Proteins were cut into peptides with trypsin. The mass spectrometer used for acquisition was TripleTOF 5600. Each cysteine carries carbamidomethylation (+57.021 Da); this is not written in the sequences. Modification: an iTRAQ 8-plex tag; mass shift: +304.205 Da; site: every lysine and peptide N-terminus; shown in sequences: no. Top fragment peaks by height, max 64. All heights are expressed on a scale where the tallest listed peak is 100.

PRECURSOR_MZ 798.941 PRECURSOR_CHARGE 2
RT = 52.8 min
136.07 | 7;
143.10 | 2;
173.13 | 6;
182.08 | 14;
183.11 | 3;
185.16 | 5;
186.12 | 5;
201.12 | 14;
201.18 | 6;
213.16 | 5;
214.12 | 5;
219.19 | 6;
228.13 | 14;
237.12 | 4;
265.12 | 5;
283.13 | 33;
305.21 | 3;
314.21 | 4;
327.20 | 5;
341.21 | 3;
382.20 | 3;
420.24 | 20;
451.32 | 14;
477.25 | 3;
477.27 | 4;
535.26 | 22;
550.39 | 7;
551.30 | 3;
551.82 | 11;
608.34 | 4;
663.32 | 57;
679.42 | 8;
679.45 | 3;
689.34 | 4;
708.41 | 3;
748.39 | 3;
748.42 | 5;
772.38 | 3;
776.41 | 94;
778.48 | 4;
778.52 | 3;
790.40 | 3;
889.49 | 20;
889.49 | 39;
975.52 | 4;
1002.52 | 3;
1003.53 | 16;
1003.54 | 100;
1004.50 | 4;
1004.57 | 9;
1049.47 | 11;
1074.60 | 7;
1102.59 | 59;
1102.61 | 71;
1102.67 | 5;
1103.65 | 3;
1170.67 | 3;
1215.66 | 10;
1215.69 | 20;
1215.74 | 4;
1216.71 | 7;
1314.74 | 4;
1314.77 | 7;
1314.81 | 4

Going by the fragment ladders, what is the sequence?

At charge 2+, a precursor m/z of 798.941 gives a neutral mass of 1595.867 Da.

y ions read from the C-terminal end; the starting point is water plus a proton (19.018):
y1 182.08: +163.06 = Y
y2 283.13: +101.05 = T
y3 382.20: +99.07 = V
y 708.41: +326.21 = an unresolved gap
MH+ - last y ion: 888.46 = an unresolved gap

b fragments, read from the N-terminus, starting with one proton (1.007):
b1 420.24: +419.23 = D with the terminal +304.21
b2 535.26: +115.02 = D
b3 663.32: +128.06 = Q
b4 776.41: +113.09 = L/I
b5 889.49: +113.08 = L/I
b6 1003.54: +114.05 = N
b7 1102.61: +99.07 = V
b8 1215.69: +113.08 = L/I
b9 1314.77: +99.08 = V
From the last b ion to the whole peptide (MH+ - H2O): 264.09 = a gap, perhaps T + Y

Record: peptide DDQILNVLVTY, matched; mass 1595.871 Da, calculated. Caveat: nothing in these steps tells L from I.

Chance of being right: 99%
Explained peaks: immonium Y 136.07, VT-CO internal 173.13, y(1) 182.08, VT-H2O internal 183.11, VT internal 201.12, VL internal 213.16, NV internal 214.12, LN internal 228.13, y(2)-H2O 265.12, y(2) 283.13, LVT internal 314.21, LNV internal 327.20, y(3) 382.20, b(1) 420.24, y(4)-H2O 477.27, b(2) 535.26, b(3) 663.32, y(6) 708.41, a(4) 748.42, b(4) 776.41, b(5) 889.49, b(6) 1003.54, b(7) 1102.61, b(8) 1215.69, b(9) 1314.77